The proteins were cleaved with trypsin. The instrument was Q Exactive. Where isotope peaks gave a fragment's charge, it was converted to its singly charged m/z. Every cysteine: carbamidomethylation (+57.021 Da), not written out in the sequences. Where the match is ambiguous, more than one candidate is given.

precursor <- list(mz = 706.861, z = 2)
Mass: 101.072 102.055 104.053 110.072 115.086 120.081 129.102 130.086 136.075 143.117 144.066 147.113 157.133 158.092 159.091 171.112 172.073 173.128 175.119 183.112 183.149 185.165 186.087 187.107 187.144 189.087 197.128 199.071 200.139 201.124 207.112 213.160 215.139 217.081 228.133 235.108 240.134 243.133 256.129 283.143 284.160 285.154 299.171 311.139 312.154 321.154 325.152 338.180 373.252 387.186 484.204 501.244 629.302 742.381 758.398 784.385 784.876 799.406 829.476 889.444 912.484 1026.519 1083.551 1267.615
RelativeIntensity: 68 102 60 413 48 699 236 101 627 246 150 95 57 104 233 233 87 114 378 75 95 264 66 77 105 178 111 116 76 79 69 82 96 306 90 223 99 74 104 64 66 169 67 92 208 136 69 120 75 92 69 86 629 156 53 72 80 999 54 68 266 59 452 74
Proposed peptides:
1) DTIGNLGLGAYYR | very strong, 99%
Theoretical neutral mass: 1411.7096 Da
Bonds covered: 9 of 12
Observed mass: 1411.707 Da
Order not fixed by the main ion series: D1-T2, N5-L6, G9-A10
Matched peaks:
y1	175.119
y2	338.180
y3	501.244
y5	629.302
y6	742.381
y7	799.406
y10	1083.551
b2	217.081
b4	387.186
b10	912.484
y1-NH3	158.092
y2-NH3	321.154
b2-H2O	199.071
b3-H2O	312.154
b5-NH3	484.204
a2	189.087
int(IG-CO)	143.117
int(IG)	171.112
int(GN)	172.073
int(TI-CO)	187.144
int(TI-H2O)	197.128
int(NL-CO)	200.139
int(AY-CO)	207.112
int(TI)	215.139
int(NL)	228.133
int(AY)	235.108
int(IGN)	285.154
int(GLGA)	299.171
imm Y	136.075